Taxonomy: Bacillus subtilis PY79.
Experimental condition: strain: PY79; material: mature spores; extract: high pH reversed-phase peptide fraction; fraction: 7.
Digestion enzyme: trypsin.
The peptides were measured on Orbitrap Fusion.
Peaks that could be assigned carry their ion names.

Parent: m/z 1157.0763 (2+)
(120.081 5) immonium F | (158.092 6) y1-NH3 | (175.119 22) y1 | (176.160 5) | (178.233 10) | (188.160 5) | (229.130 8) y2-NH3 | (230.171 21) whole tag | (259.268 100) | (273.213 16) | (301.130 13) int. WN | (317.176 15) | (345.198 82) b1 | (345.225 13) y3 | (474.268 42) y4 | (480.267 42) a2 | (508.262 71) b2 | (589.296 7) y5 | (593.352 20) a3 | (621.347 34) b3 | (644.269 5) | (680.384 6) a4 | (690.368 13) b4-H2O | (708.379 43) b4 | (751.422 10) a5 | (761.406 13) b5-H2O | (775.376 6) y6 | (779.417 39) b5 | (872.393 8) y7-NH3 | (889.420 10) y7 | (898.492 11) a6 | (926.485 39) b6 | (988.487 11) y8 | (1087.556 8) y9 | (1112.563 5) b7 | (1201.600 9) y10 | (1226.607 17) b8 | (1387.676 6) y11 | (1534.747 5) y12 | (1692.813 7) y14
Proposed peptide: [+229.1629]-DYISAFWNVVNWDEVAR - high, 99%
Modifications: a TMT 6/10/11-plex tag on the N-terminus | Formula: C105[13C]4H154N25[15N]O30 | Calculated monoisotopic mass: 2312.1429 Da | Share of listed intensity explained: 81% | Cleavages seen: 15 of 16 | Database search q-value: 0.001 | Measured neutral mass: 2312.138 Da | Termini: one end was not made by the enzyme | Stretches of unproven order: V15-A16